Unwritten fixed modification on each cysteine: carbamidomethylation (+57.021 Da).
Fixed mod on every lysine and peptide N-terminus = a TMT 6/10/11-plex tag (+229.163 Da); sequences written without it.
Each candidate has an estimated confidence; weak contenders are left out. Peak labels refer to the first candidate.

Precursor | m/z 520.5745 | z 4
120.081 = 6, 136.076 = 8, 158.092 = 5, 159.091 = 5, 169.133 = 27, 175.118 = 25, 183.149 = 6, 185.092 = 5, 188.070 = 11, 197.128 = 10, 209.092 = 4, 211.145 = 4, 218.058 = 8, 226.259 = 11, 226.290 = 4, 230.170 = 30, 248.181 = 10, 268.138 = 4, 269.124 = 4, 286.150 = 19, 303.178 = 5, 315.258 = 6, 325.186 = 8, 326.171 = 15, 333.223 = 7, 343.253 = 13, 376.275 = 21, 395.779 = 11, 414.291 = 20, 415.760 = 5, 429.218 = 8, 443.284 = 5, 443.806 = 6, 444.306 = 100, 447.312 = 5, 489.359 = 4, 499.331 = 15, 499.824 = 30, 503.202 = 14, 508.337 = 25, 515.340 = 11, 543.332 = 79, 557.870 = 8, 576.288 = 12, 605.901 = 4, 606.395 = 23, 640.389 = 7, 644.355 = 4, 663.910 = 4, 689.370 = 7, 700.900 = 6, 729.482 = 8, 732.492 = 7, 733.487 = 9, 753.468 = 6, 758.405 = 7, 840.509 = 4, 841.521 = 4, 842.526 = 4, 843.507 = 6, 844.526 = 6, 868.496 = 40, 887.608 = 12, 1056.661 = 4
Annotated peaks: [(376.275, "y1 +K"), (395.779, "y3²⁺ +GK"), (887.608, "y4 +P"), (444.306, "y4²⁺"), (508.337, "y5²⁺ +Q"), (557.870, "y6²⁺ +V"), (606.395, "y7²⁺ +P"), (663.910, "y8²⁺ +D"), (343.253, "b1 +L"), (414.291, "b2 +A"), (543.332, "b3 +E"), (640.389, "b4 +P"), (753.468, "b5 +L"), (868.496, "b6 +D"), (499.824, "y5-NH3²⁺"), (843.507, "b12-H2O²⁺"), (315.258, "a1"), (515.340, "a3"), (169.133, "int. PV-CO"), (183.149, "int. PL-CO"), (197.128, "int. PV"), (211.145, "int. PL"), (325.186, "int. PVQ"), (326.171, "int. PLD"), (230.170, "intact tag")]
Sequences that fit:
#1 LAEPLDPVQPGKK: 0.99
Mods: only the fixed ones
Formula: C87[13C]12H166N19[15N]3O25
Theoretical neutral mass: 2078.2708 Da
Bonds covered: 11 of 12
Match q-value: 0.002
Species: Homo sapiens
Observed mass: 2078.269 Da
Specificity: one end was not made by the enzyme
Stretches of unproven order: G11-K12

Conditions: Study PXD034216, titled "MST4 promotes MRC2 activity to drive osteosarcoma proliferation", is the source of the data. Organism(s): Homo sapiens. Recorded for this sample: strain: SaOS-2; material: osteosarcoma cells; tmt mix: MST4 overexpression and empty vector control, three replicates each. Protease: trypsin. For these measurements the instrument was Orbitrap Fusion and fragmentation was done by HCD.